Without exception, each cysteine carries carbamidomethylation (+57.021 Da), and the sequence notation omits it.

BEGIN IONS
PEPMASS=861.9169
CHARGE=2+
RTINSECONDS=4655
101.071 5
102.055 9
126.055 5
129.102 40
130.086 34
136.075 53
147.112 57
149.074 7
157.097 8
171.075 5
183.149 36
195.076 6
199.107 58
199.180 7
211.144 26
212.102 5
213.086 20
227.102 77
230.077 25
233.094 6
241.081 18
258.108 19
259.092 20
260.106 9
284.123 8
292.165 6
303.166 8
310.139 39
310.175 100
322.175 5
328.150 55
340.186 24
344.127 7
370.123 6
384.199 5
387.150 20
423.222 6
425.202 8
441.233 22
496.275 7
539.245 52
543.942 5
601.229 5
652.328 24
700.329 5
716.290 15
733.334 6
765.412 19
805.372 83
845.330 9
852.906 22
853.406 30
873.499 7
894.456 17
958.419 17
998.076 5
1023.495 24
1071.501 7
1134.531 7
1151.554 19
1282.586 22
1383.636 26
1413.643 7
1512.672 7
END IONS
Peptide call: LPETMQEELINDYK [0.99]
Molecular formula: C75H119N17O27S
Calculated mass: 1721.8182 Da
Precursor error: +0.6 ppm
Intensity explained: 89%
Bonds covered: 13 of 13
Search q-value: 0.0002
Protein: Polyprotein allergen nematode domain-containing protein (Bma-npa-1, A0A4E9FPK7)
Measured neutral mass: 1721.819 Da
Fragment annotation: {"y2": 310.18, "y13^2": 805.37, "internal PE": 227.10, "internal PE-CO": 199.11, "y1": 147.11, "internal PET": 328.15, "imm(Y)": 136.08, "y4": 539.25, "y1-H2O": 129.10, "internal PET-H2O": 310.14, "a2": 183.15, "y1-NH3": 130.09, "precursor-NH3^2": 853.41, "y11": 1383.64, "b2": 211.14, "internal ND": 230.08, "y5": 652.33, "b3": 340.19, "y8": 1023.50, "y10": 1282.59, "b4": 441.23, "precursor-H2O^2": 852.91, "internal QEE": 387.15, "internal EE": 259.09, "y9": 1151.55, "y6": 765.41, "internal QE": 258.11, "internal EE-H2O": 241.08, "b8": 958.42, "y7": 894.46, "internal PETMQE": 716.29, "imm(E)": 102.06, "internal MQ": 260.11, "y3": 425.20, "b12": 1413.64, "b9": 1071.50, "y9-NH3": 1134.53, "y12": 1512.67, "b4-H2O": 423.22, "y2-H2O": 292.17, "internal TM": 233.09, "imm(Q)": 101.07, "b3-H2O": 322.18, "b6": 700.33}

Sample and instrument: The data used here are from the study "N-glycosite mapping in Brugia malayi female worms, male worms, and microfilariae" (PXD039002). The sample is from Brugia malayi. The sample: material: whole worms; time: adult female; treatment: PNGase F deglycosylation in 18O water; extract: total tryptic peptides (no enrichment). Digest: trypsin. Measured on Q Exactive (HCD).